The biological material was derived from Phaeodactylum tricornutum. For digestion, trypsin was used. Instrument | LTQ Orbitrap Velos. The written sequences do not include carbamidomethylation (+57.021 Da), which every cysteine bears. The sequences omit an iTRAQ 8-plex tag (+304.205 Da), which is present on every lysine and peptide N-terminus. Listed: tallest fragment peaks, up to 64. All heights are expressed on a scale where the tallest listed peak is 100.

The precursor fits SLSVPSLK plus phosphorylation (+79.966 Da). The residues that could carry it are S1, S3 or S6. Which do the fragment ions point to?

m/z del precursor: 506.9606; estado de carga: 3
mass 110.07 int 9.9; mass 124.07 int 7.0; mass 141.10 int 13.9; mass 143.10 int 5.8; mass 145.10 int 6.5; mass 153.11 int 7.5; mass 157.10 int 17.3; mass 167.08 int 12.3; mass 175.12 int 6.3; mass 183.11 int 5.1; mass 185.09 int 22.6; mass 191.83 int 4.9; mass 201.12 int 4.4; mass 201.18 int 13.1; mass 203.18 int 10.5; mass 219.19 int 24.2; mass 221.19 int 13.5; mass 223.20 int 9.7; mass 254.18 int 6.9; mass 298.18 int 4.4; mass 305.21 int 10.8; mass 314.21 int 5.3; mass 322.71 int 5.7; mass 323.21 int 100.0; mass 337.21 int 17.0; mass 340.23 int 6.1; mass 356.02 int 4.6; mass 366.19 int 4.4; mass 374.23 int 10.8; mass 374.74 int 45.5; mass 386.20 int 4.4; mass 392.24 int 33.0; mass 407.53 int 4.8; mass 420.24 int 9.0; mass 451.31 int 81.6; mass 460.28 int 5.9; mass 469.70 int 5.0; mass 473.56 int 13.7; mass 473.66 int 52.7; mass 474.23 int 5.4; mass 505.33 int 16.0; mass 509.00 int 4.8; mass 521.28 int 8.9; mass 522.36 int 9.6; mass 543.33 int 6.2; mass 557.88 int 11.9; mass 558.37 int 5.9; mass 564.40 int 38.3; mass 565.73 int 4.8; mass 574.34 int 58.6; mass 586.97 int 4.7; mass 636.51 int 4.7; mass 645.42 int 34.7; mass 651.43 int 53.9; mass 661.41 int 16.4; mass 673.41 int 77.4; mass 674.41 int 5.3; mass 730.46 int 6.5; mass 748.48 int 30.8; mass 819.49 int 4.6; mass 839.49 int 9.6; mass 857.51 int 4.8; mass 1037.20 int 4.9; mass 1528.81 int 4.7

The modification is assigned to S3: SLS[Phospho]VPSLK. The signal assigned to b1+ at 392.24 and b2+ at 505.33 is compatible with S3 and not with S1. The fragment evidence, y4++ at 374.74, y3+ at 651.43 and y4+ at 748.48, agrees with S3 but not with S6.

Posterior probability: 99%
Ions assigned:
157.10 → int(PS-CO)
167.08 → int(PS-H2O)
183.11 → int(SL-H2O)
185.09 → int(PS)
201.12 → int(SL)
374.74 → y4++
392.24 → b1+
451.31 → y1+
505.33 → b2+
564.40 → y2+
574.34 → b3-H3PO4+
651.43 → y3+
673.41 → b4-H3PO4+
748.48 → y4+